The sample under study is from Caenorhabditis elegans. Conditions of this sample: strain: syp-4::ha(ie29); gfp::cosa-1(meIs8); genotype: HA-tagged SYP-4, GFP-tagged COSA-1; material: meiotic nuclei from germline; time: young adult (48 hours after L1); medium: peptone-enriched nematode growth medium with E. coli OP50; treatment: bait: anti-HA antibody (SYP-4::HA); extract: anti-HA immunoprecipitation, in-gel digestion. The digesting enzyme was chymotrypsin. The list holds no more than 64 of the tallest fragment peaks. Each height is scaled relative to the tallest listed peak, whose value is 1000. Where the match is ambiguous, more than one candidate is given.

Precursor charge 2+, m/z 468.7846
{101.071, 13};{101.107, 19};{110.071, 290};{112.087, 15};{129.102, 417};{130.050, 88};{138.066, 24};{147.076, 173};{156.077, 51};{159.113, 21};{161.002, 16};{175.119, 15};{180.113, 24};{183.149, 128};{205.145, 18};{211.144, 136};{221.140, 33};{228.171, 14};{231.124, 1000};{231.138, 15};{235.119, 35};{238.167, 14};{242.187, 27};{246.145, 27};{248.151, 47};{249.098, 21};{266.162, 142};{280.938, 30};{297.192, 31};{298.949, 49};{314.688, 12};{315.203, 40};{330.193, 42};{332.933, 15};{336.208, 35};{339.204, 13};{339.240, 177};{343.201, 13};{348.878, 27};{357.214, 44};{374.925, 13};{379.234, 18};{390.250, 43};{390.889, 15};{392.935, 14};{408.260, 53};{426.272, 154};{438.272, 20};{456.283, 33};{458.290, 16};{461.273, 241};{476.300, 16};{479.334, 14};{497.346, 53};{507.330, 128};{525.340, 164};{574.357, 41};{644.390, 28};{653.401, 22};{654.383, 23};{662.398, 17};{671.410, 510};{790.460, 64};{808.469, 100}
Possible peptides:
1) KHPIKSVQ (prob. 0.99)
PTMs: none
Monoisotopic mass: 935.5553 Da
Matched intensity: 48%
Taxon: Caenorhabditis elegans
Precursor neutral mass: 935.555 Da
Order not fixed by the main ion series: K5-S6
Peaks accounted for:
y6	671.410
imm. H	110.071
y4	461.273
int(PIK)	339.240
y1	147.076
int(PIKSV)	525.340
int(PIKS)	426.272
b2	266.162
y7	808.469
y1-NH3	130.050
y7-H2O	790.460
b2-H2O	248.151
y5	574.357
int(KSV)	315.203
y6^2	336.208
int(KSV-H2O)	297.192
y2	246.145
y6-NH3	654.383
y6-H2O	653.401
a1	101.107
b4-H2O	458.290
b4	476.300
y4^2	231.138
a2	238.167
imm. Q	101.071